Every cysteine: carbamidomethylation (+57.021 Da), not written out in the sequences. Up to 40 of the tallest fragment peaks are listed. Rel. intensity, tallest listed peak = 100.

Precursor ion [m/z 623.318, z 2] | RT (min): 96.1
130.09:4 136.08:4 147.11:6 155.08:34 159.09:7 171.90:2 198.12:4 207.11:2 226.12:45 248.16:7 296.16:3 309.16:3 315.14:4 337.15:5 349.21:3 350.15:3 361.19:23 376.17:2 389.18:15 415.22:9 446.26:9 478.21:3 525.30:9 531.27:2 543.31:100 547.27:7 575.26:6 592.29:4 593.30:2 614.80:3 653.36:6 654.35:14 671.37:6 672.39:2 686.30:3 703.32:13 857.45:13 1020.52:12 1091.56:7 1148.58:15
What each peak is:
147.11 y1 +K
248.16 y2 +T
349.21 y3 +T
446.26 y4 +P
543.31 y5 +P
671.37 y6 +Q
857.45 y7 +W
1020.52 y8 +Y
1091.56 y9 +A
1148.58 y10 +G
155.08 b2 +PG
226.12 b3 +A
389.18 b4 +Y
575.26 b5 +W
703.32 b6 +Q
130.09 y1-NH3
525.30 y5-H2O
653.36 y6-H2O
654.35 y6-NH3
686.30 b6-NH3
198.12 a3
361.19 a4
547.27 a5
315.14 WQ internal
350.15 YW internal
478.21 YWQ internal
136.08 imm(Y)
159.09 imm(W)
First choice: PGAYWQPPTTK
Confidence in the match: secure, 99%
Also possible: none in contention
Elemental formula: C59H84N14O16
Calculated mass: 1244.6190 Da
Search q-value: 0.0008
Neutral mass: 1244.621 Da
Termini: one end was not made by the enzyme
Stretches of unproven order: none

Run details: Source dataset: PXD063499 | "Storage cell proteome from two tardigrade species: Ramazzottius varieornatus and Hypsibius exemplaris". Species listed for the study: Ramazzottius varieornatus and Hypsibius exemplaris. Protein cleavage by trypsin. MS instrument: Orbitrap Exploris 480 | fragmentation: HCD.